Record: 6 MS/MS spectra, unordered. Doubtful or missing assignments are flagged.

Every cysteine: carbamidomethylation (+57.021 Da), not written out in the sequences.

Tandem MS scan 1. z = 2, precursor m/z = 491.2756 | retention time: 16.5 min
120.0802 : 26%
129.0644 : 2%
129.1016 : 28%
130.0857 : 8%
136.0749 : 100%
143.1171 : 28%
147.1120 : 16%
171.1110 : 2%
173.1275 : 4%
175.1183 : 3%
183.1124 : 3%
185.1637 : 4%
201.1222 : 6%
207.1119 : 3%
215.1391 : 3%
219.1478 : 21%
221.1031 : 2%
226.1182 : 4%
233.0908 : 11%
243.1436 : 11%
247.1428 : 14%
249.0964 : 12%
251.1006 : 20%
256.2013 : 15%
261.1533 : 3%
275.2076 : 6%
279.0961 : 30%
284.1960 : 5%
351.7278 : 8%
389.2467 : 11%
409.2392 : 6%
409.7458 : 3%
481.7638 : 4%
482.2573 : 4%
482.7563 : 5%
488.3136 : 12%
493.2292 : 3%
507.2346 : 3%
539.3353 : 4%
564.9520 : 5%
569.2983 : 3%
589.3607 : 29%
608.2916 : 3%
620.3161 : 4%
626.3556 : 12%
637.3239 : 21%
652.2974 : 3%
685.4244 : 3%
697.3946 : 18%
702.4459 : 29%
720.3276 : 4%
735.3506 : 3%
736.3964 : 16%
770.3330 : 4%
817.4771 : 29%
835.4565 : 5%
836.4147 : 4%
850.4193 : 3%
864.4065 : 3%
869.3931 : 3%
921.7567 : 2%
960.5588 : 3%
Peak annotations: 147.11 = y1 +K | 275.21 = y2 +K | 389.25 = y3 +N | 488.31 = y4 +V | 589.36 = y5 +T | 702.45 = y6 +L | 351.73 = y6(2+) | 817.48 = y7 +D | 409.24 = y7(2+) | 279.10 = b2 +YD | 493.23 = b4 +LT | 129.10 = y1-H2O | 130.09 = y1-NH3 | 685.42 = y6-NH3 | 251.10 = a2 | 481.76 = precursor-H2O(2+) | 482.26 = precursor-NH3(2+) | 173.13 = internal-TV-CO | 183.11 = internal-TV-H2O | 201.12 = internal-TV | 215.14 = internal-LT | 243.14 = internal-NK | 136.07 = immonium Y | 482.76 = precursor-NH3(2+)+i
Likeliest peptide: YDLTVNKK with an M+1 precursor [99%]
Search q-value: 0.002

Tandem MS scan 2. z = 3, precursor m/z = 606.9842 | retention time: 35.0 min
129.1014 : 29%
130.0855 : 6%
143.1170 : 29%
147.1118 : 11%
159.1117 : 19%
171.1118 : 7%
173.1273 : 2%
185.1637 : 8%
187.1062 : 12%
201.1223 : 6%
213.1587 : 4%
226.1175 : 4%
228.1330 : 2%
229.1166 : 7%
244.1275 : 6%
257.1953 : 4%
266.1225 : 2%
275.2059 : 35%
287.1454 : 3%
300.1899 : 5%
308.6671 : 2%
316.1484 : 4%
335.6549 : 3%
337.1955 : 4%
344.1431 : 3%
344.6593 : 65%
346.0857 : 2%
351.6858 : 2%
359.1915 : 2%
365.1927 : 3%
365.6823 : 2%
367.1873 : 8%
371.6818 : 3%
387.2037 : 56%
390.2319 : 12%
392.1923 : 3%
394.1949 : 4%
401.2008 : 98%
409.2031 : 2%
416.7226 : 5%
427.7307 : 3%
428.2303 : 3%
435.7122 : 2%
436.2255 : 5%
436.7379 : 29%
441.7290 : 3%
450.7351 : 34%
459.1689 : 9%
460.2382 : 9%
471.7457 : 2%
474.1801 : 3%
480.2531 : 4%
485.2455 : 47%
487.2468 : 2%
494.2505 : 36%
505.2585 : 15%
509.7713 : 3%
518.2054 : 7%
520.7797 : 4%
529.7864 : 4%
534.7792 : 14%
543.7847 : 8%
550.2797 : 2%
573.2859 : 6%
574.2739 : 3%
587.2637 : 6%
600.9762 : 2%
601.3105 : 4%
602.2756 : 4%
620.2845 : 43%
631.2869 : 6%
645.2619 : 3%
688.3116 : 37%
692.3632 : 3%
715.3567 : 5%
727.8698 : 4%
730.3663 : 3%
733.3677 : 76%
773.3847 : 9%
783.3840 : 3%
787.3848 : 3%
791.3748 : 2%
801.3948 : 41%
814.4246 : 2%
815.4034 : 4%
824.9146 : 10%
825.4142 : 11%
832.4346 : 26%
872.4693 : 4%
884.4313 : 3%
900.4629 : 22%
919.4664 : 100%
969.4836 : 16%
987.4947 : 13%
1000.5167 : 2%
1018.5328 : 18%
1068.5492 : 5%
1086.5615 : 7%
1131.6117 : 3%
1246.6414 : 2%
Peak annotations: 147.11 = y1 +K | 275.21 = y2 +K | 390.23 = y3 +D | 505.26 = y4 +D | 620.28 = y5 +D | 733.37 = y6 +I | 367.19 = y6(2+) | 832.43 = y7 +V | 416.72 = y7(2+) | 919.47 = y8 +S | 460.24 = y8(2+) | 1018.53 = y9 +V | 509.77 = y9(2+) | 1131.61 = y10 +L | 1246.64 = y11 +D | 727.87 = y13(2+) +AH | 824.91 = y15(2+) +GH | 550.28 = y15(3+) | 171.11 = b2 +GL | 228.13 = b3 +G | 365.19 = b4 +H | 436.23 = b5 +A | 573.29 = b6 +H | 287.15 = b6(2+) | 688.31 = b7 +D | 344.66 = b7(2+) | 801.39 = b8 +L | 401.20 = b8(2+) | 900.46 = b9 +V | 450.74 = b9(2+) | 987.49 = b10 +S | 494.25 = b10(2+) | 1086.56 = b11 +V | 543.78 = b11(2+) | 715.36 = b14(2+) +IDD | 129.10 = y1-H2O | 130.09 = y1-NH3 | 257.20 = y2-H2O | 187.11 = y3-NH3(2+) | 487.25 = y4-H2O | 244.13 = y4-H2O(2+) | 602.28 = y5-H2O | 814.42 = y7-H2O | 815.40 = y7-NH3 | 1000.52 = y9-H2O | 335.65 = b7-H2O(2+) | 783.38 = b8-H2O | 392.19 = b8-H2O(2+) | 441.73 = b9-H2O(2+) | 969.48 = b10-H2O | 485.25 = b10-H2O(2+) | 1068.55 = b11-H2O | 534.78 = b11-H2O(2+) | 143.12 = a2 | 337.20 = a4 | 872.47 = a9 | 600.98 = precursor-H2O(3+) | 185.16 = internal-LV-CO | 201.12 = internal-DL-CO | 213.16 = internal-LV | 229.12 = internal-DL | 266.12 = internal-GHA | 300.19 = internal-LVS | 344.14 = internal-IDD | 346.09 = internal-DDD | 459.17 = internal-IDDD | 474.18 = internal-DDDK | 601.31 = precursor-H2O(3+)+i | 825.41 = y15(2+)+i
Likeliest peptide: GLGHAHDLVSVIDDDKK [99%]
Precursor error: +2.0 ppm; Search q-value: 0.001

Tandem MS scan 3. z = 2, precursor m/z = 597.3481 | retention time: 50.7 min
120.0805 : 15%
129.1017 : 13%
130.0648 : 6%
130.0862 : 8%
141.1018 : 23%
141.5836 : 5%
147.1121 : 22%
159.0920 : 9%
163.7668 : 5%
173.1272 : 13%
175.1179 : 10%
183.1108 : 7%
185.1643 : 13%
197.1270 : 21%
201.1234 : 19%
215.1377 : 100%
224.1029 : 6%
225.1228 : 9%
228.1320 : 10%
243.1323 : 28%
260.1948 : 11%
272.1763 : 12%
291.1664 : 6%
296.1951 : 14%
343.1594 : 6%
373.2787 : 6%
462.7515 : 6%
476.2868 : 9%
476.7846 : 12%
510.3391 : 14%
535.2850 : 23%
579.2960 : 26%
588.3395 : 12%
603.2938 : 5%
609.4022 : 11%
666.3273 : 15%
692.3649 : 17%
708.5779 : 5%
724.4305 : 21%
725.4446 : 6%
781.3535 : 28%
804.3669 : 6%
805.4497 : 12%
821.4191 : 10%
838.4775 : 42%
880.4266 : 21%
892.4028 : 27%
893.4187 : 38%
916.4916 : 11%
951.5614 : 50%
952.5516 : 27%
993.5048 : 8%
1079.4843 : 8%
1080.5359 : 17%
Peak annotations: 147.11 = y1 +K | 260.19 = y2 +I | 373.28 = y3 +L | 510.34 = y4 +H | 609.40 = y5 +V | 724.43 = y6 +D | 838.48 = y7 +N | 951.56 = y8 +L | 476.29 = y8(2+) | 243.13 = b2 +EI | 821.42 = b7 | 129.10 = y1-H2O | 130.09 = y1-NH3 | 225.12 = b2-H2O | 916.49 = b8-H2O | 215.14 = a2 | 588.34 = precursor-H2O(2+) | 228.13 = internal-LN | 343.16 = internal-LND
Likeliest peptide: EILNDVHLIK [99%]
Precursor error: +0.1 ppm; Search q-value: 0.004

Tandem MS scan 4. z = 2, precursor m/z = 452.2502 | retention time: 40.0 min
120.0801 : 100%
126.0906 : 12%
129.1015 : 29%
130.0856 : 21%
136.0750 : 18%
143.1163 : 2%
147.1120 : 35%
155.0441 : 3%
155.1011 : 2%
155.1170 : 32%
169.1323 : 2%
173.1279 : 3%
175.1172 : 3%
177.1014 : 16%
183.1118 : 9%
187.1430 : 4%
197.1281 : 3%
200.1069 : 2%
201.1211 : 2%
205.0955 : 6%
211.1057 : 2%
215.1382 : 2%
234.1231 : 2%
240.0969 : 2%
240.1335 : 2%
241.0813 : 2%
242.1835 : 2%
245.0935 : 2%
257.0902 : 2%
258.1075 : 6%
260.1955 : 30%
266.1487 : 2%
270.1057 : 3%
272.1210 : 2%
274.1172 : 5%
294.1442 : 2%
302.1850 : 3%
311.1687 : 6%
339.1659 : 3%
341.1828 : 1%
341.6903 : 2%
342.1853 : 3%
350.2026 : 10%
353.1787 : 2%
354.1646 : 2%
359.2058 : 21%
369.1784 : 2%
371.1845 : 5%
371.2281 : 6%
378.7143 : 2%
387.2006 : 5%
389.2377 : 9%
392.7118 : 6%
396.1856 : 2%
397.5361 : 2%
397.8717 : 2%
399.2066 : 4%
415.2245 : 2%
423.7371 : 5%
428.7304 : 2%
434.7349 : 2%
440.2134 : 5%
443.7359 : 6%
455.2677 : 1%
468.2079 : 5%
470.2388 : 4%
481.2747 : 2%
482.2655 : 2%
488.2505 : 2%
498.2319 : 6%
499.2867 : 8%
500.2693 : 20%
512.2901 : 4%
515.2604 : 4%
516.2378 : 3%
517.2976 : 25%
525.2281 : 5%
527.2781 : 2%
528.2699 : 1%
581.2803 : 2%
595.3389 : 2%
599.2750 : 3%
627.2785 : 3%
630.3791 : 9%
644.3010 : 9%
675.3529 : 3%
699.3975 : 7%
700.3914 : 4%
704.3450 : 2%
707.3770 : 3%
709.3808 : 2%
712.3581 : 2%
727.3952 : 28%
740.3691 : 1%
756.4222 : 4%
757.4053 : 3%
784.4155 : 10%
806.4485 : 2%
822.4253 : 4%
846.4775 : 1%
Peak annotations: 147.11 = y1 +K | 260.20 = y2 +L | 389.24 = y3 +E | 517.30 = y4 +Q | 630.38 = y5 +L | 699.40 = y6 +S(-h2o) | 350.20 = y6(2+) | 423.74 = y7(2+) +F | 205.10 = b2 +GF | 274.12 = b3 +S(-h2o) | 387.20 = b4 +L | 515.26 = b5 +Q | 644.30 = b6 +E | 129.10 = y1-H2O | 130.09 = y1-NH3 | 242.18 = y2-H2O | 371.23 = y3-H2O | 499.29 = y4-H2O | 500.27 = y4-NH3 | 341.69 = y6-NH3(2+) | 415.22 = y7-NH3(2+) | 498.23 = b5-NH3 | 627.28 = b6-NH3 | 177.10 = a2 | 359.21 = a4 | 443.74 = precursor-NH3(2+) | 155.12 = internal-S(-h2o)L-CO | 183.11 = internal-S(-h2o)L | 240.10 = internal-QE-H2O | 258.11 = internal-QE | 311.17 = internal-S(-h2o)LQ | 440.21 = internal-S(-h2o)LQE | 120.08 = immonium F
Likeliest peptide: GFS(-h2o)LQELK [90%]
Precursor error: -0.4 ppm; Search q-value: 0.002

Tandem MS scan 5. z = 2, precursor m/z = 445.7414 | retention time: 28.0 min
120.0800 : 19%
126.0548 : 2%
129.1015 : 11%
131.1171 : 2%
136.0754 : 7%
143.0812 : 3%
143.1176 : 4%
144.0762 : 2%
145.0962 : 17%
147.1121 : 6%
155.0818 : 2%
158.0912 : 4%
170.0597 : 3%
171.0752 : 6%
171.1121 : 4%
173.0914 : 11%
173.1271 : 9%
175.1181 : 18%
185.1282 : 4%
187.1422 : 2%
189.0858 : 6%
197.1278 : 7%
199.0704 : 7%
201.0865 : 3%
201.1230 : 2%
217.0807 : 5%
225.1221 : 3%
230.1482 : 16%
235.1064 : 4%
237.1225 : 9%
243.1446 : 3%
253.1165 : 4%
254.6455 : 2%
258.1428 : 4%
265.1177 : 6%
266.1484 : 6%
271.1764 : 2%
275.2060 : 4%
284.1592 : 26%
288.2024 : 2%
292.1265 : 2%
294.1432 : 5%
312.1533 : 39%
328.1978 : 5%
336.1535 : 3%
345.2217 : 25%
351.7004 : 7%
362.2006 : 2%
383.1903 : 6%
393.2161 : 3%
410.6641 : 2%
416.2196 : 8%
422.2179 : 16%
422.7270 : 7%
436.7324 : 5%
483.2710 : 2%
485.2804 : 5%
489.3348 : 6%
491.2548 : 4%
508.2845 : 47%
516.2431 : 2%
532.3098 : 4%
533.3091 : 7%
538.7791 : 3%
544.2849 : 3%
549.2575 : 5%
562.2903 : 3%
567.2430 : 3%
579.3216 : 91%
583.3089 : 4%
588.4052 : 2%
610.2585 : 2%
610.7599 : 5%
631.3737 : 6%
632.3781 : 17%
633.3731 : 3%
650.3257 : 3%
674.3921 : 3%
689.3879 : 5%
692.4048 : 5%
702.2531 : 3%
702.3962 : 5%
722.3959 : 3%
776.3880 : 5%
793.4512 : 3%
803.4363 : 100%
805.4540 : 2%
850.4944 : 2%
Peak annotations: 175.12 = y1 +R | 288.20 = y2 +L | 345.22 = y3 +G | 508.28 = y4 +Y | 254.65 = y4(2+) | 579.32 = y5 +A | 692.40 = y6 +I | 803.44 = y7 +E(-h2o) | 199.07 = b2 +SE(-h2o) | 312.15 = b3 +I | 383.19 = b4 +A | 158.09 = y1-NH3 | 271.18 = y2-NH3 | 328.20 = y3-NH3 | 491.25 = y4-NH3 | 562.29 = y5-NH3 | 393.22 = y7-H2O(2+) | 294.14 = b3-H2O | 171.08 = a2 | 284.16 = a3 | 436.73 = precursor-H2O(2+) | 143.12 = internal-GL-CO | 171.11 = internal-GL | 185.13 = internal-IA | 197.13 = internal-E(-h2o)I-CO | 225.12 = internal-E(-h2o)I | 235.11 = internal-AY | 292.13 = internal-AYG | 136.08 = immonium Y
Likeliest peptide: SE(-h2o)IAYGLR [50%] or S(-h2o)EIAYGLR [40%]
The site of the modification is ambiguous.

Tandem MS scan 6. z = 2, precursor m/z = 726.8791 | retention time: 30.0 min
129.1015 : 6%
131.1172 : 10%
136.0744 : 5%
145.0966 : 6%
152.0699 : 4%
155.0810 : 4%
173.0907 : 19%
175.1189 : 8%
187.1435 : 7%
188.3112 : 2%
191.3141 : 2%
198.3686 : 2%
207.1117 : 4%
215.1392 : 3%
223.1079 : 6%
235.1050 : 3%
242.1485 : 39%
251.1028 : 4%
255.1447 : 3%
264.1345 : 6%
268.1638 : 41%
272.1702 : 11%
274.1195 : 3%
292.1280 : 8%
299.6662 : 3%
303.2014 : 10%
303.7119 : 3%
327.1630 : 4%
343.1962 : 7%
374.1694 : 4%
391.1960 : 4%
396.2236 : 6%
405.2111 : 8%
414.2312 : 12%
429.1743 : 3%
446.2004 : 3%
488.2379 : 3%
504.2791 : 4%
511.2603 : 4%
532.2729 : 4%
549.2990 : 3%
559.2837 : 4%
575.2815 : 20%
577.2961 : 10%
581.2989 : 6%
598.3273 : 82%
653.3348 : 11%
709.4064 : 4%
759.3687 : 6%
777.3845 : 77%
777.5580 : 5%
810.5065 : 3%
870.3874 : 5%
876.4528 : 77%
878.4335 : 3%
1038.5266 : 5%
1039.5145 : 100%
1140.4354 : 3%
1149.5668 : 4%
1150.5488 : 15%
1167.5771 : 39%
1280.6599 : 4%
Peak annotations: nothing assigned
Likeliest peptide: none found

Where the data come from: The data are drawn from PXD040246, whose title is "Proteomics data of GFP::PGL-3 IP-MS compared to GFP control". Organism of origin: Caenorhabditis elegans. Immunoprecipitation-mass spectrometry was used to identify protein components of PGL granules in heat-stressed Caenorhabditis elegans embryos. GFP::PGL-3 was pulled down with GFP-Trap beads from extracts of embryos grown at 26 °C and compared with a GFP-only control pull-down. Embryo extracts incubated with GFP-Trap beads, washed, boiled in SDS buffer, SDS-PAGE and in-gel digestion; nanoLC (C18, 73-min gradient) on Orbitrap Exploris 480 with FAIMS Pro (CV -45/-65), DDA, label-free quantification. Sample conditions: material: embryos; treatment: heat stress (26 °C); extract: GFP-Trap immunoprecipitation. Peptides were produced with trypsin as the protease. Mass spectrometer Orbitrap Exploris 480, fragmentation HCD.